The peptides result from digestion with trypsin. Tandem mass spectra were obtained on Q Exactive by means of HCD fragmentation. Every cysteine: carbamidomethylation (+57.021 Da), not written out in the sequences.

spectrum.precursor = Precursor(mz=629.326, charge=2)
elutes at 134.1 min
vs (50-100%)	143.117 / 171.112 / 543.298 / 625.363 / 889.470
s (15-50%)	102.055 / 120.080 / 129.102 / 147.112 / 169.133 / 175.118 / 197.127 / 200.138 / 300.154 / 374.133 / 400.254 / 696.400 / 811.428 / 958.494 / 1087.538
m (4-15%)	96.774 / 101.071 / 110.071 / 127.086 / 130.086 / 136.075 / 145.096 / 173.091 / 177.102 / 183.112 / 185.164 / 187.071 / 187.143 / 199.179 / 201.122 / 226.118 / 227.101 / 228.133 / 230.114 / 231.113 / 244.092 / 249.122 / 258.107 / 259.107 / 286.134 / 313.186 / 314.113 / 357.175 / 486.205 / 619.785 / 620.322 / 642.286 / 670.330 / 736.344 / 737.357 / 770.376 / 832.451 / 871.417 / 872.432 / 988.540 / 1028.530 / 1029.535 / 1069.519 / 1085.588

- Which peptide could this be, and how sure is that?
  GIEFDAPQGPVK
Est. probability: 0.99

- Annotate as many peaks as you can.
  143.117 [a_2]; 625.363 [y_6]; 171.112 [b_2]; 958.494 [y_9]; 811.428 [y_8]; 169.133 [internal PV-28]; 696.400 [y_7]; 300.154 [b_3]; 197.127 [internal PV]; 1087.538 [y_10]; 120.080 [imm. F]; 400.254 [y_4]; 102.055 [imm. E]; 129.102 [y_1-18]; 147.112 [y_1]; 101.071 [imm. Q]; 313.186 [y_6^2]; 620.322 [prec-18^2]; 130.086 [y_1-17]; 187.071 [internal DA]; 226.118 [internal PQ]; 1069.519 [y_10-18]

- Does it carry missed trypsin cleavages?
  It has none.